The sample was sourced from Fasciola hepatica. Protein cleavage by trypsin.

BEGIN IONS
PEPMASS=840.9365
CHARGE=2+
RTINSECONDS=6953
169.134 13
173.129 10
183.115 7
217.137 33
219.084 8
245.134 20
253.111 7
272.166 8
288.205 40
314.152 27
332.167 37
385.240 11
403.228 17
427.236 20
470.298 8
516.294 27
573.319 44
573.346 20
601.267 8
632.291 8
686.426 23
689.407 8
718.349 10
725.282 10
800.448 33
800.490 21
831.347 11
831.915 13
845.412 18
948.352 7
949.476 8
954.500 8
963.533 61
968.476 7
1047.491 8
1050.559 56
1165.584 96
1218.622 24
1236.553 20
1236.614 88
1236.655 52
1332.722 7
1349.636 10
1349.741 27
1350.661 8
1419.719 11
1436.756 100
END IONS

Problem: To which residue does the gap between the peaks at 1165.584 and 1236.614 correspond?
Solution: The peaks are 71.030 apart, matching alanine (A) with residue mass 71.037.

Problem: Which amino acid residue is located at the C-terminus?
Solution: R (arginine).

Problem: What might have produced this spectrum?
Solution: IMSIADSYNLGLDLR 99%

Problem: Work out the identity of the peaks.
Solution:
288.205 y2
403.228 y3
573.346 y5
686.426 y6
800.448 y7
963.533 y8
1050.559 y9
1165.584 y10
1236.614 y11
1349.741 y12
1436.756 y13
245.134 b2
332.167 b3
516.294 b5
718.349 b7
1218.622 y11-H2O
1419.719 y13-NH3
314.152 b3-H2O
427.236 b4-H2O
217.137 a2
831.915 parent-H2O^2

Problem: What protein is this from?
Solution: Glutamate dehydrogenase (D915_003019, A0A4E0RBR4), residues 497 to 511.

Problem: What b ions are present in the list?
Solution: b2, b3, b5 and b7.

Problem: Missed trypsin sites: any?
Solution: Missed sites: 0.

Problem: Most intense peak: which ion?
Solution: The ion at m/z 1436.756 is y13, corresponding to the last 13 residues (SIADSYNLGLDLR), charge 1+.